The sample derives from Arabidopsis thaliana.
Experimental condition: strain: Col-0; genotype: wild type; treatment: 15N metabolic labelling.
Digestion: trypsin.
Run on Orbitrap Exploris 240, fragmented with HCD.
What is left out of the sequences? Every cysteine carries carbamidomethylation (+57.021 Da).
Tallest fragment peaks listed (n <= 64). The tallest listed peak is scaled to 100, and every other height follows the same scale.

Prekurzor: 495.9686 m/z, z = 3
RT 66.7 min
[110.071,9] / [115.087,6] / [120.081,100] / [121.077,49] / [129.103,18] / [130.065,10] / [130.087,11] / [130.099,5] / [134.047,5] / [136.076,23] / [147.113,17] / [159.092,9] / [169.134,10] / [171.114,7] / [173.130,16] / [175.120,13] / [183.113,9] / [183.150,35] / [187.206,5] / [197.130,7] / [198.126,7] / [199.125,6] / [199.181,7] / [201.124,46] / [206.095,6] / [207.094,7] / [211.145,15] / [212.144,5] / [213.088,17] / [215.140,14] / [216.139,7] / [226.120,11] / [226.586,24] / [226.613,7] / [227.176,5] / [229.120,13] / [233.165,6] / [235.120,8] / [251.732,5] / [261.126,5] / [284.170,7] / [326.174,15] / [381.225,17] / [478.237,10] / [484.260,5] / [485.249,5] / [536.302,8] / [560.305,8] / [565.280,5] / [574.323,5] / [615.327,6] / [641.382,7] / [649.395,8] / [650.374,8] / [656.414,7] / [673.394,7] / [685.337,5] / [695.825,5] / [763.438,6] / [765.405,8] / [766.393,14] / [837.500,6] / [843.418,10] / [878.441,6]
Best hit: IPIPDLPVIFPHK - very high
Intensity explained: 35% | Order not fixed by the main ion series: I1-P2, I3-L6, P7-V8, I9-F10
Peak annotations:
[110.071,9] (immonium H) / [115.087,6] (unassigned) / [120.081,100] (immonium F) / [121.077,49] (unassigned) / [129.103,18] (y1-H2O) / [130.065,10] (unassigned) / [130.087,11] (y1-NH3) / [130.099,5] (unassigned) / [134.047,5] (unassigned) / [136.076,23] (unassigned) / [147.113,17] (y1) / [159.092,9] (unassigned) / [169.134,10] (unassigned) / [171.114,7] (unassigned) / [173.130,16] (unassigned) / [175.120,13] (unassigned) / [183.113,9] (unassigned) / [183.150,35] (a2) / [187.206,5] (unassigned) / [197.130,7] (unassigned) / [198.126,7] (unassigned) / [199.125,6] (unassigned) / [199.181,7] (unassigned) / [201.124,46] (unassigned) / [206.095,6] (unassigned) / [207.094,7] (unassigned) / [211.145,15] (b2) / [212.144,5] (unassigned) / [213.088,17] (unassigned) / [215.140,14] (unassigned) / [216.139,7] (unassigned) / [226.120,11] (unassigned) / [226.586,24] (unassigned) / [226.613,7] (unassigned) / [227.176,5] (unassigned) / [229.120,13] (unassigned) / [233.165,6] (unassigned) / [235.120,8] (unassigned) / [251.732,5] (unassigned) / [261.126,5] (unassigned) / [284.170,7] (y2) / [326.174,15] (internal IPD) / [381.225,17] (y3) / [478.237,10] (unassigned) / [484.260,5] (unassigned) / [485.249,5] (unassigned) / [536.302,8] (unassigned) / [560.305,8] (unassigned) / [565.280,5] (unassigned) / [574.323,5] (unassigned) / [615.327,6] (unassigned) / [641.382,7] (y5) / [649.395,8] (b6) / [650.374,8] (unassigned) / [656.414,7] (unassigned) / [673.394,7] (unassigned) / [685.337,5] (unassigned) / [695.825,5] (unassigned) / [763.438,6] (unassigned) / [765.405,8] (unassigned) / [766.393,14] (unassigned) / [837.500,6] (y7) / [843.418,10] (unassigned) / [878.441,6] (unassigned)